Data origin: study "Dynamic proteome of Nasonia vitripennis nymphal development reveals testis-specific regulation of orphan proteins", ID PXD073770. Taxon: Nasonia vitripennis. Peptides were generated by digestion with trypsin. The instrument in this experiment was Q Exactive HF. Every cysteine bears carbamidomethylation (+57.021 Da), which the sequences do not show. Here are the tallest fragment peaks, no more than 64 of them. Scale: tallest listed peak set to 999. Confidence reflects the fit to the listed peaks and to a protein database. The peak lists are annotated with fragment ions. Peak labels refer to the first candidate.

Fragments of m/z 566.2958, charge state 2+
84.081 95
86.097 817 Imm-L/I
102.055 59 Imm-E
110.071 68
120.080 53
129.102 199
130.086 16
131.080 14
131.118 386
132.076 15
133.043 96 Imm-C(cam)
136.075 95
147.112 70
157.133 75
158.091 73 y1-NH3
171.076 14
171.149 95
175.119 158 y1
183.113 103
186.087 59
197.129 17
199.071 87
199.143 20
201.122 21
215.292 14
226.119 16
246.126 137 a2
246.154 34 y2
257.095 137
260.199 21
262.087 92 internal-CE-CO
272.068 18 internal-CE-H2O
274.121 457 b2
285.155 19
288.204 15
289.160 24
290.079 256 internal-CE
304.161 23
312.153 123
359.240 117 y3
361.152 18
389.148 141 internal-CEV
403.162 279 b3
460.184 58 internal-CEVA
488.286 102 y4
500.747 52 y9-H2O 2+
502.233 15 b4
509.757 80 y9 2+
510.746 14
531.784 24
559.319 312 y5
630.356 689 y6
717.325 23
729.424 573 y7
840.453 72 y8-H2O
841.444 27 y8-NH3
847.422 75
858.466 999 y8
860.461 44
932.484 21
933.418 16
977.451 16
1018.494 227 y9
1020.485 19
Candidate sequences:
* ICEVAAELAR	confident
Modified residues: only the fixed ones
Molecular formula: C47H82N14O16S
Monoisotopic mass: 1130.5754 Da
Cleavages seen: 9 of 9
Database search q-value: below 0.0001
Protein match: TOG domain-containing protein (100114314, A0A7M7G908)
Protein positions: 106-115